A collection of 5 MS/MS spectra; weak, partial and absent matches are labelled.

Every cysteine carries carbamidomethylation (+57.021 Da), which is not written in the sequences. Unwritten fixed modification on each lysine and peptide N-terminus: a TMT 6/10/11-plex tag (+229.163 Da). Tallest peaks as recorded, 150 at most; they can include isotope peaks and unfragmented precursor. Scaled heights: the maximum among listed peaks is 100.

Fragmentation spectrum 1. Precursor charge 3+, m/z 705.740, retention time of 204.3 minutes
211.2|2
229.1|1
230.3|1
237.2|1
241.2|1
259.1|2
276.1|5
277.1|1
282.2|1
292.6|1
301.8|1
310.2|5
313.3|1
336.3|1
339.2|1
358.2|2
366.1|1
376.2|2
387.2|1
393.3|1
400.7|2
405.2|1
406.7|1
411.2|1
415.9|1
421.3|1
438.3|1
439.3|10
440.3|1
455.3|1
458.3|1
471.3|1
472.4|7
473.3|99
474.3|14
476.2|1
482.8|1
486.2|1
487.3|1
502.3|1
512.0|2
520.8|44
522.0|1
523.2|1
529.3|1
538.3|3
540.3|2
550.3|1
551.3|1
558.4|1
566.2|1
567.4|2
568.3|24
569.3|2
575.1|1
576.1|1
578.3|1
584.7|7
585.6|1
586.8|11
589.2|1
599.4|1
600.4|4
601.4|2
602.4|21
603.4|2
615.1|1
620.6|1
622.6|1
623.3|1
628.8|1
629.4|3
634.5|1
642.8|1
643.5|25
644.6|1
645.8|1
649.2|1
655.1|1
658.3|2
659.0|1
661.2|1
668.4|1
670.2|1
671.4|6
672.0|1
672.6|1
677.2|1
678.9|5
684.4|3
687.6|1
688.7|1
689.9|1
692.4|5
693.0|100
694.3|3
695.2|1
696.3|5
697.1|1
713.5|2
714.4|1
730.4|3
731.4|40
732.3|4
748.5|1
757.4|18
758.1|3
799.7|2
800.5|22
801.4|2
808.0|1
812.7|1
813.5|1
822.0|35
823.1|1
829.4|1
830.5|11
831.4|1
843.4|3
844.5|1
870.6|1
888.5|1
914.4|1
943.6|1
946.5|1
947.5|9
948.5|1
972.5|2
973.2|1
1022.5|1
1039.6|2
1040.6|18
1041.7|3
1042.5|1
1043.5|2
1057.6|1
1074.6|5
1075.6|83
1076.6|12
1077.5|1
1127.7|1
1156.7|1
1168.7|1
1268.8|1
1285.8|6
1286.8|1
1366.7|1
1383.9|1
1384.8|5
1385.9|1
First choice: unassigned

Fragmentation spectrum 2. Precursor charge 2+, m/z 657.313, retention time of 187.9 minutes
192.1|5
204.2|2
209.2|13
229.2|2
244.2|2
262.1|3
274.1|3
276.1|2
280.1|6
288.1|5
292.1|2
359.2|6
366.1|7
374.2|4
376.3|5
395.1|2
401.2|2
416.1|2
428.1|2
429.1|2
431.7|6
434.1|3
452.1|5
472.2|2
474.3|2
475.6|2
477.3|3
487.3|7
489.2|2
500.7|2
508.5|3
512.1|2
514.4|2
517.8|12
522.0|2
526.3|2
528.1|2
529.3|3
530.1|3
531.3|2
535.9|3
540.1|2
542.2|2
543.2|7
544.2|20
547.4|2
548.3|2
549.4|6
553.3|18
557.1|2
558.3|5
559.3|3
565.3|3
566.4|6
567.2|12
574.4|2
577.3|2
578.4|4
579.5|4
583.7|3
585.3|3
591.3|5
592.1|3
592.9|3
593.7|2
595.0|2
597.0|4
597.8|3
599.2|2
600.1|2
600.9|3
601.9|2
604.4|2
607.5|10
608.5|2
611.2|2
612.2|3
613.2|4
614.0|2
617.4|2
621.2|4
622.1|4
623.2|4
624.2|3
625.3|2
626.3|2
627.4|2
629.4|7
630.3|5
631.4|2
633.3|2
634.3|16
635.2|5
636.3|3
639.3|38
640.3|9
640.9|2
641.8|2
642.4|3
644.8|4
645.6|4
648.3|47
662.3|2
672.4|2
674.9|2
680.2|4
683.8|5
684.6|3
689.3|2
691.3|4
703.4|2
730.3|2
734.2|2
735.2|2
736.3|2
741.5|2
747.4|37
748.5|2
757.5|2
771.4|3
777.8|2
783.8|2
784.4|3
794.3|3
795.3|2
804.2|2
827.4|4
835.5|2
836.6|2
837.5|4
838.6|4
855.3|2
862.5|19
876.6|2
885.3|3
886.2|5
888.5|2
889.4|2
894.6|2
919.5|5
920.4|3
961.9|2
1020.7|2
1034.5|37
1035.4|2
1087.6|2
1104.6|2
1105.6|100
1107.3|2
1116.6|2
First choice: no peptide assigned

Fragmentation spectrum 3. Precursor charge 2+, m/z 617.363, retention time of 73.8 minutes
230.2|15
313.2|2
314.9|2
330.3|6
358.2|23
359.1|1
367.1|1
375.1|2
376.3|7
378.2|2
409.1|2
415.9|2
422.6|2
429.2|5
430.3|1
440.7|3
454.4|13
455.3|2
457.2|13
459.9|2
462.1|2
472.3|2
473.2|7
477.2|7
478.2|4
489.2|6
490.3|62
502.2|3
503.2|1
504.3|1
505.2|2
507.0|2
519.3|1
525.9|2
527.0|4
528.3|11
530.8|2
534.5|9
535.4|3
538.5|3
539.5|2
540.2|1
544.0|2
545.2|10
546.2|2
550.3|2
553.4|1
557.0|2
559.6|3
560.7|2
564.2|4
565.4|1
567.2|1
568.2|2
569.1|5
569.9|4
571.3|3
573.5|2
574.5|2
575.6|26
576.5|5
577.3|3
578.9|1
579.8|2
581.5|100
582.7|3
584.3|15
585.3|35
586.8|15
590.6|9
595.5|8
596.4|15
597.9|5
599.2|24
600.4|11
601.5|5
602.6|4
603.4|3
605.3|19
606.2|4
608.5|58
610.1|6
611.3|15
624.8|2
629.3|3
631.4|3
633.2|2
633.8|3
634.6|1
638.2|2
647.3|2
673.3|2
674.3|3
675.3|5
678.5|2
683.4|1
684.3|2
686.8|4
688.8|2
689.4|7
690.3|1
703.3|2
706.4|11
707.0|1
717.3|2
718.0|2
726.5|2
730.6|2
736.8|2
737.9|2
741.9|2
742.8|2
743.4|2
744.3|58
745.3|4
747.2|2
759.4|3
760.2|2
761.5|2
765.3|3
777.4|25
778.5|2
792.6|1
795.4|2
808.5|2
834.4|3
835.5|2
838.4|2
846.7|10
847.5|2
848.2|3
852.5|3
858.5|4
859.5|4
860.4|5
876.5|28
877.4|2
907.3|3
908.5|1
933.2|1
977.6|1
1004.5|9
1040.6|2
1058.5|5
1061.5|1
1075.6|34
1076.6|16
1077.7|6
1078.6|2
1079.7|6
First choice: QVATDNK (confidence 90%)
Formula: C47[13C]8H94N12[15N]2O17
Labelled peaks:
mz,ion
376.3,y1
490.3,y2
605.3,y3
706.4,y4
777.4,y5
876.5,y6
358.2,b1
457.2,b2
528.3,b3
629.3,b4
744.3,b5
472.3,y2-H2O
473.2,y2-NH3
759.4,y5-H2O
611.3,b4-H2O
330.3,a1
429.2,a2
608.5,precursor-H2O++
359.1,b1 M+1
606.2,y3 M+1
745.3,b5 M+1
760.2,y5-H2O M+1
778.5,y5 M+1
877.4,y6 M+1

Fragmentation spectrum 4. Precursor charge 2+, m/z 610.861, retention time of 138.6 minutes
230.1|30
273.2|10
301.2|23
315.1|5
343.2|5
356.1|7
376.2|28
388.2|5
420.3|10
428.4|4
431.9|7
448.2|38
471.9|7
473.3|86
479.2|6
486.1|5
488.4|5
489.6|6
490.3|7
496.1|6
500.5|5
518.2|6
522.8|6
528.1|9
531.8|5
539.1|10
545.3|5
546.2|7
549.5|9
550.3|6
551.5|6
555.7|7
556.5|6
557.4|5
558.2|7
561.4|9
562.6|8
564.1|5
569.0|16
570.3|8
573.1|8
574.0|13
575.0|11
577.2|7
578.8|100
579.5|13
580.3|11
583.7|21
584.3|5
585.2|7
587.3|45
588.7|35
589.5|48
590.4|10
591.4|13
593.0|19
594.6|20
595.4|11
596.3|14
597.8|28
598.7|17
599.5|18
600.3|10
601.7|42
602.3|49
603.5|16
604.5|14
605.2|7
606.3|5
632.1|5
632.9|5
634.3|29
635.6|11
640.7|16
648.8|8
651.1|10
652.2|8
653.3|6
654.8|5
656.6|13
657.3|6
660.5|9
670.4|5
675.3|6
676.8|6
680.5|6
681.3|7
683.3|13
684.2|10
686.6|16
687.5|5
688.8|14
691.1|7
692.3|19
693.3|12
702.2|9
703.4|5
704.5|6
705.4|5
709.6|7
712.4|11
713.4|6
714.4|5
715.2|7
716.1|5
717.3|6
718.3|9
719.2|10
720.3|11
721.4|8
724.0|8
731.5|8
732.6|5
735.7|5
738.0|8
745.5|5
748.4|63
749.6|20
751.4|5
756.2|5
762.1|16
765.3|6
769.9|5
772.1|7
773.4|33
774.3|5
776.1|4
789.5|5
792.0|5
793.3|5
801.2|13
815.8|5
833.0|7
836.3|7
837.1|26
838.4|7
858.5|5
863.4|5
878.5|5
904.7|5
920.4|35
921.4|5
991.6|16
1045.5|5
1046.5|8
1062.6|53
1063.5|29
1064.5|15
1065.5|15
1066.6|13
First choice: no confident match

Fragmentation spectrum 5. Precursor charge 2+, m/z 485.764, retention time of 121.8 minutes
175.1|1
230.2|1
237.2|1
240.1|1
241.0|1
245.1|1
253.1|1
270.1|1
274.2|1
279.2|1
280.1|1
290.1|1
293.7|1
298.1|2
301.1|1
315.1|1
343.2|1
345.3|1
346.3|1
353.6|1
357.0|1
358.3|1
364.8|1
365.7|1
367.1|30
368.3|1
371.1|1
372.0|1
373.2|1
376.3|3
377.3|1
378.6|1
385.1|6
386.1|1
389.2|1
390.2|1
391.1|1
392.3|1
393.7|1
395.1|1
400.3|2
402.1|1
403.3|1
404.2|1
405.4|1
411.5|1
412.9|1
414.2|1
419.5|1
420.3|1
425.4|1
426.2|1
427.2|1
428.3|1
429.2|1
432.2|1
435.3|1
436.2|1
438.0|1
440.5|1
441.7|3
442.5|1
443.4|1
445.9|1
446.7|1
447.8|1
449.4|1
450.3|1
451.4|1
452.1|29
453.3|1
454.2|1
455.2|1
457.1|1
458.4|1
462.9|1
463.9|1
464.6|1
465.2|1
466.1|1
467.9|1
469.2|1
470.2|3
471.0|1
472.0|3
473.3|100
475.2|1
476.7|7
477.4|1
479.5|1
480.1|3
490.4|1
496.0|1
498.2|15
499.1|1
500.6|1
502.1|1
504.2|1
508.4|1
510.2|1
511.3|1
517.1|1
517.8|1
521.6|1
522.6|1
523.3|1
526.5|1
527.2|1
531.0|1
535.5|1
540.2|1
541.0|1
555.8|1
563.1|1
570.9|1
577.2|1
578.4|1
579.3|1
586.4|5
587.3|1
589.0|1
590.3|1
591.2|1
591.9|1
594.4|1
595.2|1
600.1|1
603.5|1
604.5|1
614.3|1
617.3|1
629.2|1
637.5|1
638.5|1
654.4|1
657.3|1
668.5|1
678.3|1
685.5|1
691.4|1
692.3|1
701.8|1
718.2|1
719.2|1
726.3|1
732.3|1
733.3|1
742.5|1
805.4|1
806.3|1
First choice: unassigned

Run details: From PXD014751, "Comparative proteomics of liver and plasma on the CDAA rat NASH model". Sample from Rattus norvegicus. Sample conditions: strain: Han Wistar (RjHan:WI); time: 12 weeks on diet; diet: CDAA and CSAA animals mixed in one TMT plex. The peptides result from digestion with trypsin. Instrument: Orbitrap Fusion Lumos, CID. MS2 resolution: low (0.5 m/z tolerance).